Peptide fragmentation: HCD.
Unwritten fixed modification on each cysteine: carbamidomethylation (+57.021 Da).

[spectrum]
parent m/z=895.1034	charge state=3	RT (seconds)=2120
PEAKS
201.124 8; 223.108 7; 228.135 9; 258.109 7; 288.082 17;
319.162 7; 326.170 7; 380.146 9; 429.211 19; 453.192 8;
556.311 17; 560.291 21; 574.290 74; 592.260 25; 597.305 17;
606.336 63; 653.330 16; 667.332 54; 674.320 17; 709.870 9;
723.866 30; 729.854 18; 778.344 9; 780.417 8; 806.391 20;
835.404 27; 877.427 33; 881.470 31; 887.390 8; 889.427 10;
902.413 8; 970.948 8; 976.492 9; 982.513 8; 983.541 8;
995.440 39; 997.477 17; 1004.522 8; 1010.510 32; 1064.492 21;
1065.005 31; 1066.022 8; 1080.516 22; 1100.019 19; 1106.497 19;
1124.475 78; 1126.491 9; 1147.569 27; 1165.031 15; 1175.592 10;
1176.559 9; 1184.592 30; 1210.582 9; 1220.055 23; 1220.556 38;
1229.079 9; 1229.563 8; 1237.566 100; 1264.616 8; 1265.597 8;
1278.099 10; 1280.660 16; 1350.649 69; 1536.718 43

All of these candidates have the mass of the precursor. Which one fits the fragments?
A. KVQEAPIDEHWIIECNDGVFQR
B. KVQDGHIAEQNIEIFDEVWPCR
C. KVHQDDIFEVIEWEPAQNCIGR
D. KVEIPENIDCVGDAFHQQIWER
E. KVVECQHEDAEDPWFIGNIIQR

Chosen: A (KVQEAPIDEHWIIECNDGVFQR). Totals of matched b and y ions: 18 for A, 1 for B, 1 for C, 1 for D and 1 for E.

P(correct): 99%
Marked peaks: 606.336 = y5, 835.404 = y7, 995.440 = y8, 1124.475 = y9, 1237.566 = y10, 1350.649 = y11, 1536.718 = y12, 1064.492 = y17(2+), 1100.019 = y18(2+), 1278.099 = y21(2+), 556.311 = b5, 881.470 = b8, 1010.510 = b9, 1147.569 = b10, 574.290 = b10(2+), 667.332 = b11(2+), 723.866 = b12(2+), 780.417 = b13(2+), 1220.556 = y10-NH3, 1220.055 = y20-NH3(2+), 982.513 = a9, 889.427 = prec-NH3(3+), 228.135 = int. VQ, 258.109 = int. QE, 326.170 = int. PID